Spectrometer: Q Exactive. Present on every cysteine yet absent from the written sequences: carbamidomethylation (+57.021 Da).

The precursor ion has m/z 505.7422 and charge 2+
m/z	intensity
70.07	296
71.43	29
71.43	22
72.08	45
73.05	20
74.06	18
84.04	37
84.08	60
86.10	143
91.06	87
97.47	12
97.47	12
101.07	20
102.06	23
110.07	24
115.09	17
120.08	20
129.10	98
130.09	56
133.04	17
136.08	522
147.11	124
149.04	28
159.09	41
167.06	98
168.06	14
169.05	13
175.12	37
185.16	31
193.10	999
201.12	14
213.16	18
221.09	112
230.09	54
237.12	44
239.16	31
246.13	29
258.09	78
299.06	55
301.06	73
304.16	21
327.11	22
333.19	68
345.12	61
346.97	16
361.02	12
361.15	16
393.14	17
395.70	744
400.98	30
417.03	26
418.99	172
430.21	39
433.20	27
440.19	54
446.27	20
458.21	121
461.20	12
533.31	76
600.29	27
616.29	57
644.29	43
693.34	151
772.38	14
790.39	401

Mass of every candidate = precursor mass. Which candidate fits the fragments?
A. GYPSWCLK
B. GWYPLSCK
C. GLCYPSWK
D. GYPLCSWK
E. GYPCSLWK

Which one? E, GYPCSLWK. b and y ions matched in the spectrum: 5 for A, 1 for B, 2 for C, 6 for D and 8 for E.

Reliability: 0.99
Peak identities: 70.07 imm. P | 84.08 imm. K-NH3 | 86.10 imm. L/I | 129.10 y1-H2O | 130.09 y1-NH3 | 133.04 imm. C(cam) | 136.08 imm. Y | 147.11 y1 | 159.09 imm. W | 193.10 a2 | 201.12 SL internal | 221.09 b2 | 230.09 PC-CO internal | 258.09 PC internal | 327.11 PCS-H2O internal | 333.19 y2 | 345.12 PCS internal | 361.15 CSL internal | 395.70 y6²⁺ | 446.27 y3 | 458.21 PCSL internal | 533.31 y4 | 644.29 PCSLW internal | 693.34 y5 | 772.38 y6-H2O | 790.39 y6